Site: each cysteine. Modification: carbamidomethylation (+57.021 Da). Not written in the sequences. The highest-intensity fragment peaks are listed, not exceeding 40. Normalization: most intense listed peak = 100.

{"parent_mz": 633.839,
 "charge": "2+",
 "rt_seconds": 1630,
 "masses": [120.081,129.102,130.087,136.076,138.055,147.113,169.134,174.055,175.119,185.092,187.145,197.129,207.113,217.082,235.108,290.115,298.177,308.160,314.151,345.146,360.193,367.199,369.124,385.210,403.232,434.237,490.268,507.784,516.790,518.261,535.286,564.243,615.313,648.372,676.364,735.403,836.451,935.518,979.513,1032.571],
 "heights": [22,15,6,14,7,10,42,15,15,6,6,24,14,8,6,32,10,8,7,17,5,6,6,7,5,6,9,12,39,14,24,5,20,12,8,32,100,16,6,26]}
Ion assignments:
120.081,Imm-F
169.134,internal PV-CO
175.119,y(1)
185.092,internal SP
197.129,internal PV
207.113,a(2)
235.108,b(2)
298.177,internal PVT
314.151,b(3)-H2O
385.210,internal SPVT
434.237,y(4)
507.784,y(10)-H2O++
516.790,y(10)++
518.261,y(5)-NH3
535.286,y(5)
648.372,y(6)
735.403,y(7)
836.451,y(8)
935.518,y(9)
1032.571,y(10)
Potential peptides:
#1 FSPVTSLTTASR	0.99
Chemical formula: C55H91N15O19; Bonds covered: 8 of 11; From protein: Histone-lysine N-methyltransferase SETD5 (SETD5, Q9C0A6); Neutral mass: 1265.663 Da; Residues the ladder does not order: F1-S2, T9-S11

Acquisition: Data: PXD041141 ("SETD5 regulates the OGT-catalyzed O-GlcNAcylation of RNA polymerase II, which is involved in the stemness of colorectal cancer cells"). Species sampled: Homo sapiens. The digesting enzyme was trypsin. The measurements used Orbitrap Fusion Lumos as the mass spectrometer and HCD for fragmentation.